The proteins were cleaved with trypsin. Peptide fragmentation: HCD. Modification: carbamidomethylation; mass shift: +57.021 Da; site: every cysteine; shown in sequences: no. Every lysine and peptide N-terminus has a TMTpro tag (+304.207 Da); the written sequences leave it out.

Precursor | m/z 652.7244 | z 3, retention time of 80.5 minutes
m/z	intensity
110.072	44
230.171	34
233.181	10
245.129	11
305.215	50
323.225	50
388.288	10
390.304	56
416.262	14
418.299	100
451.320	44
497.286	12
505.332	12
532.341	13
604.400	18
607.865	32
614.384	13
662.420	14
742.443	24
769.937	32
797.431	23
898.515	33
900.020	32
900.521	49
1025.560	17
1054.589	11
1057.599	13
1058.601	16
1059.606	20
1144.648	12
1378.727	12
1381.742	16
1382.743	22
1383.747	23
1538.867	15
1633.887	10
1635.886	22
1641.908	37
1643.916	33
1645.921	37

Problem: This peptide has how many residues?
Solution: It has 11 residues.

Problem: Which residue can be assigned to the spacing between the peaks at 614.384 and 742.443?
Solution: The gap amounts to 128.059; the matching residue is glutamine (Q) at residue mass 128.059.

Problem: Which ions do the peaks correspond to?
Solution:
mz,ion
305.215,intact tag
390.304,a1+
418.299,b1+
451.320,y1+
607.865,b8++
614.384,y2+
662.420,b3+
742.443,y3+
769.937,y10++
1025.560,y6+
1538.867,y10+

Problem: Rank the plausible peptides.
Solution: IPFIRPADQYK
Chance of being right: 99%

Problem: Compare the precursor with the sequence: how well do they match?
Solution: The calculated value is m/z 652.7236, and the resulting error is +1.2 ppm.

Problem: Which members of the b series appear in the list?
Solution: b1, b3 and b8.

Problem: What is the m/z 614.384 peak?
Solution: The peak at m/z 614.384 is y2+: the last 2 residues (YK), charge 1+.

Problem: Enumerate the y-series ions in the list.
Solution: y1, y2, y3, y6 and y10.